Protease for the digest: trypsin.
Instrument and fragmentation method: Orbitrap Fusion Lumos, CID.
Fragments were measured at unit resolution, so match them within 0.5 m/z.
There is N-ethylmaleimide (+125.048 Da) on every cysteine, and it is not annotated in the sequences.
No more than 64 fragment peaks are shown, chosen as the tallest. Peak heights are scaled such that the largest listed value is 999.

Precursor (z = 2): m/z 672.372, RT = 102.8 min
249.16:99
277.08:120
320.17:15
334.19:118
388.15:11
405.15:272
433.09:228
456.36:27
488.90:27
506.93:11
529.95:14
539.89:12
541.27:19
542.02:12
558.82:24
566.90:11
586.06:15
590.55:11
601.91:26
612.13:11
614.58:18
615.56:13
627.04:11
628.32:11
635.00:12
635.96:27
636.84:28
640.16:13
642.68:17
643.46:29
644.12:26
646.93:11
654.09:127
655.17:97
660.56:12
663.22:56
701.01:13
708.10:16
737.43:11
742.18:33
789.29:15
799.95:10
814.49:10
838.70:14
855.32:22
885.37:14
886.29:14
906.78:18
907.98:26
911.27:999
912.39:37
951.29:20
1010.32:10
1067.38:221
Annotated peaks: a2+ = 249.16, b2+ = 277.08, b3+ = 334.19, a4+ = 405.15, b4+ = 433.09, y7++ = 456.36, y3+ = 488.90, y4+ = 601.91, precursor-H2O++ = 663.22, b7+ = 742.18, b8+ = 855.32, y7+ = 911.27, y7+ isotope = 912.39, y9+ = 1067.38
Hits: {"YLGVPLVLCNK": 0.99}
Elemental formula: C63H102N14O16S
Theoretical neutral mass: 1342.7319 Da
Backbone bonds with an ion: 5 of 10
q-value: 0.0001
Neutral mass: 1342.729 Da